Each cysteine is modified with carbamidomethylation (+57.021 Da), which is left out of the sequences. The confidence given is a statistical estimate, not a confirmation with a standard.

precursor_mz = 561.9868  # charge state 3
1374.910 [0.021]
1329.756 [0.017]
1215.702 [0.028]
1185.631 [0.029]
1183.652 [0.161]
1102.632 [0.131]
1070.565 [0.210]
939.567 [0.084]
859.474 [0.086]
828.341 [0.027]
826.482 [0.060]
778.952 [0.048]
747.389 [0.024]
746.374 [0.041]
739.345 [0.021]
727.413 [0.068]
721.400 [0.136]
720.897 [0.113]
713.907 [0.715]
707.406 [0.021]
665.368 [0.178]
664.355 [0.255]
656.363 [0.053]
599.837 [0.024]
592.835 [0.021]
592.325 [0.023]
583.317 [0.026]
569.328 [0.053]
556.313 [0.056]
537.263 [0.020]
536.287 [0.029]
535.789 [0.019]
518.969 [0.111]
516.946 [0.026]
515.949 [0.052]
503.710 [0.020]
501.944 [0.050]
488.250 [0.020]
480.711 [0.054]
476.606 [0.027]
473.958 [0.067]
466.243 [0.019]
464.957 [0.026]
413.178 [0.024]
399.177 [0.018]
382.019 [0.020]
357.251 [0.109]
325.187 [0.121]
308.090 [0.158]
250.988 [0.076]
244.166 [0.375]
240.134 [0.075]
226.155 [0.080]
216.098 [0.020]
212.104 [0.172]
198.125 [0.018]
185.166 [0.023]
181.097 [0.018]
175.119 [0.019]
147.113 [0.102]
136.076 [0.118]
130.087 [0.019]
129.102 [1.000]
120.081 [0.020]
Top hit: (ac)-SKPNIYLTRPDIPK
Probability: 98%
Precursor mass error: +1.8 ppm
Source protein: Glyoxylate reductase/hydroxypyruvate reductase (8031760, B7PV15)
Organism: Ixodes scapularis
Measured neutral mass: 1682.939 Da
Residues whose order the peaks leave open: T8-R9, P10-D11
What each peak is: 147.113 = y1 | 244.166 = y2 | 357.251 = y3 | 569.328 = y5 | 826.482 = y7 | 939.567 = y8 | 1102.632 = y9 | 1215.702 = y10 | 1329.756 = y11 | 713.907 = y12(2+) | 518.969 = y13(3+) | 664.355 = b11(2+) | 720.897 = b12(2+) | 129.102 = y1-H2O | 130.087 = y1-NH3 | 226.155 = y2-H2O | 240.134 = b2-H2O | 556.313 = parent-NH3(3+) | 212.104 = internal PN | 325.187 = internal PNI | 488.250 = internal PNIY | 136.076 = immonium Y | 721.400 = b12(2+)+i

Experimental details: Sample conditions: organism: Ixodes scapularis; material: saliva. Peptides were generated by digestion with trypsin. Mass spectrometer used: Q Exactive.